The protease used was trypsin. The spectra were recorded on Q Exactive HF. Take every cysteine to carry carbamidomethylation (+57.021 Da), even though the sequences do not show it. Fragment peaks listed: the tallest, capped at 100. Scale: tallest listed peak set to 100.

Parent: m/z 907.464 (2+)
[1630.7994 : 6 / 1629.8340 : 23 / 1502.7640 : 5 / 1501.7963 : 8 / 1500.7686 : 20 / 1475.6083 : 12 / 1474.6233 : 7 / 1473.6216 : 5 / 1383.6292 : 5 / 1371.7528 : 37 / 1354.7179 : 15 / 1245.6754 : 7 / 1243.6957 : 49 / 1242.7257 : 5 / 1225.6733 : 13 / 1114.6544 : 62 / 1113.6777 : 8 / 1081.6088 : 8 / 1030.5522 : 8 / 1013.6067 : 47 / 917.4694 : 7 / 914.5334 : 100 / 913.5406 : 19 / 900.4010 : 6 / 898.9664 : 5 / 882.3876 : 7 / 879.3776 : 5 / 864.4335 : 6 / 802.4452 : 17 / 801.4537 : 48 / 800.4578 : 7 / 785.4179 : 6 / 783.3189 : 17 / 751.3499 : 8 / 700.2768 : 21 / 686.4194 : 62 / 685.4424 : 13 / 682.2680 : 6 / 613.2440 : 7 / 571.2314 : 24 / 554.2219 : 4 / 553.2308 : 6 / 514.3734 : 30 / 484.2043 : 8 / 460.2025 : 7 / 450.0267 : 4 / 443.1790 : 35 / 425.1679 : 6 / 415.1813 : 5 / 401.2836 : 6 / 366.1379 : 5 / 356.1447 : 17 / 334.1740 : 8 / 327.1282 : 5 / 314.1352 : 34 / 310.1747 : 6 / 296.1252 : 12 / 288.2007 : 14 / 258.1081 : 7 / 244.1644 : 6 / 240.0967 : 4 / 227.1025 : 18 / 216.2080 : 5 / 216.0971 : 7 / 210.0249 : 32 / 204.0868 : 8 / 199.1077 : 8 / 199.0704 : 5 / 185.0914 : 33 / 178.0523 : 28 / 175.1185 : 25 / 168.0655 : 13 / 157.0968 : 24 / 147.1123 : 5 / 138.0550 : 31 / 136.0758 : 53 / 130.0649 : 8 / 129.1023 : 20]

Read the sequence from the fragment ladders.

Converting the precursor at m/z 907.464 (2+) to neutral mass gives 1812.913 Da.

y series, read from the C-terminus, beginning at water plus a proton (19.018):
y1 175.1185: +156.1007 = R
y2 288.2007: +113.0822 = L/I
y3 401.2836: +113.0829 = L/I
y4 514.3734: +113.0898 = L/I
y6 686.4194: +172.0460 = a gap that may be D + G (this step gives no order)
y7 801.4537: +115.0343 = D
y8 914.5334: +113.0797 = L/I
y9 1013.6067: +99.0733 = V
y10 1114.6544: +101.0477 = T
y11 1243.6957: +129.0413 = E
y12 1371.7528: +128.0571 = Q
y14 1629.8340: +258.0812 = a mass that would fit E + E
Last y ion to whole peptide (MH+): 184.09 = a gap that may be P + S (this step gives no order)

b fragments, read from the N-terminus, starting with one proton (1.007):
b2 185.0914: +184.0841 = a gap that may be P + S (this step gives no order)
b3 314.1352: +129.0438 = E
b4 443.1790: +129.0438 = a mass that would fit E
b5 571.2314: +128.0524 = Q
b6 700.2768: +129.0454 = E
b8 900.4010: +200.1242 = a gap that may be L/I + S, or T + V (this step gives no order)

The steps fix [184.0841]E[129.0438]QETVLD[172.0460]LLLR, where a mass stands for residues that they leave open. Each L may be isoleucine.

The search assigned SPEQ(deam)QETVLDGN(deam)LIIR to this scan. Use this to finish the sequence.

184.0841: SP, 184.085 by calculation
129.0438: Q(deam), 129.043 by calculation
172.0460: GN(deam), 172.048 by calculation
Total: 1812.911 Da calculated, 1812.913 Da from the precursor.

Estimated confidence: confident
Fragment assignments: 157.10: a2, 175.12: y1, 185.09: b2, 199.11: internal PE-CO, 227.10: internal PE, 258.11: internal Q(deam)Q, 288.20: y2, 296.13: b3-H2O, 314.14: b3, 356.14: internal PEQ(deam), 401.28: y3, 415.18: a4, 425.17: b4-H2O, 443.18: b4, 484.20: internal PEQ(deam)Q, 514.37: y4, 553.23: b5-H2O, 571.23: b5, 613.24: internal PEQ(deam)QE, 682.27: b6-H2O, 686.42: y6, 700.28: b6, 783.32: b7-H2O, 801.45: y7, 882.39: b8-H2O, 898.97: precursor-NH3^2+, 900.40: b8, 914.53: y8, 1013.61: y9, 1114.65: y10, 1225.67: y11-H2O, 1243.70: y11, 1354.72: y12-NH3, 1371.75: y12, 1500.77: y13, 1629.83: y14